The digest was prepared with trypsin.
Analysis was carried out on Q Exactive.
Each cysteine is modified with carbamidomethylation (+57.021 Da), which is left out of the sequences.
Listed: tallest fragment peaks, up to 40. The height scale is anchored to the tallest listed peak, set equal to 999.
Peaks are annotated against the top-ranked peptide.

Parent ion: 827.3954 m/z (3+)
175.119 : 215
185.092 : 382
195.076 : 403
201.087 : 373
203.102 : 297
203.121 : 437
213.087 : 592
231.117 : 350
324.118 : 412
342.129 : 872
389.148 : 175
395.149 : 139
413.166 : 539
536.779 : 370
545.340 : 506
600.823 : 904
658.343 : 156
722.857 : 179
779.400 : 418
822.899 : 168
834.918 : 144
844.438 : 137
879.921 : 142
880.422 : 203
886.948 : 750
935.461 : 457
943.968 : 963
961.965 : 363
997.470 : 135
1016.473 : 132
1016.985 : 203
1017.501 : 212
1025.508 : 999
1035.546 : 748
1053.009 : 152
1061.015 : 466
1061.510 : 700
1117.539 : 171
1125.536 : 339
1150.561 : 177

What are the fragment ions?
545.34  y(4)
600.82  y(10)++
658.34  y(11)++
722.86  y(12)++
779.40  y(13)++
886.95  y(15)++
943.97  y(16)++
1025.51  y(17)++
1061.02  y(18)++
1125.54  y(19)++
834.92  y(14)-NH3++
935.46  y(16)-NH3++
1016.99  y(17)-NH3++
213.09  b(2)-H2O
342.13  b(3)-H2O
413.17  b(4)-H2O
203.10  a(2)
201.09  EA internal
1061.51  y(18)++ isotope

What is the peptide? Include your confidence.
ETEAYNSQIEDARNAQDRLEK (secure, 99%)

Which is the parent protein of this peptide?
Myosin motor domain-containing protein (DPMN_026642, A0A9D4RDQ0), residues 1293 to 1313.

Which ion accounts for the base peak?
m/z 1025.508, ion y(17)++, the last 17 residues (YNSQIEDARNAQDRLEK), charge 2+.